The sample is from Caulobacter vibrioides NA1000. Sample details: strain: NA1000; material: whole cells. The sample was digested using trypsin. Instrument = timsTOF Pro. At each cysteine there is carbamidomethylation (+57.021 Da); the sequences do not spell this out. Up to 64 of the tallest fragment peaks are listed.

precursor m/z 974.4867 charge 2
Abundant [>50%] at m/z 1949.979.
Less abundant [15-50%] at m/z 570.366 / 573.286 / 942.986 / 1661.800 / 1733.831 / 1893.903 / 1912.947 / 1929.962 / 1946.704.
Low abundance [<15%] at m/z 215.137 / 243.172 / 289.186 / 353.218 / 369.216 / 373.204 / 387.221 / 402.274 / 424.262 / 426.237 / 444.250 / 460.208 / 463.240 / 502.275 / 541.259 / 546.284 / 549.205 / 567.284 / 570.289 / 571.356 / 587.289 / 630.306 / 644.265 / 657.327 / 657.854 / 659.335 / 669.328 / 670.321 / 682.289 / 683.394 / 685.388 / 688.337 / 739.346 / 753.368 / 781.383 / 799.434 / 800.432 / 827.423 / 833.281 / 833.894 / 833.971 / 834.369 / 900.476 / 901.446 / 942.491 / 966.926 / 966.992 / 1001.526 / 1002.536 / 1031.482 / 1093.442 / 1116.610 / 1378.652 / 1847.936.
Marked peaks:
| m/z | ion |
|---|---|
| 289.186 | y3+ |
| 402.274 | y4+ |
| 570.366 | y6+ |
| 685.388 | y7+ |
| 799.434 | y8+ |
| 900.476 | y9+ |
| 1001.526 | y10+ |
| 688.337 | y14++ |
| 781.383 | y16++ |
| 1733.831 | y18+ |
| 215.137 | b2+ |
| 387.221 | b4+ |
| 444.250 | b5+ |
| 573.286 | b6+ |
| 630.306 | b7+ |
| 834.369 | b9+ |
| 369.216 | b4-H2O+ |
| 426.237 | b5-H2O+ |
| 669.328 | b8-H2O+ |
| 942.491 | parent-CH4SO++ |
| 353.218 | int(PALA) |
Putative peptide: TLATGEGGM[Oxidation]LTTNDPALAAK
Estimated probability: 0.99
Could also be: none in contention
Molecular formula: C81H138N22O31S; Monoisotopic mass: 1946.9619 Da; Matched intensity: 32%; Bond coverage: 13 of 19; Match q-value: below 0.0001; Observed mass: 1946.959 Da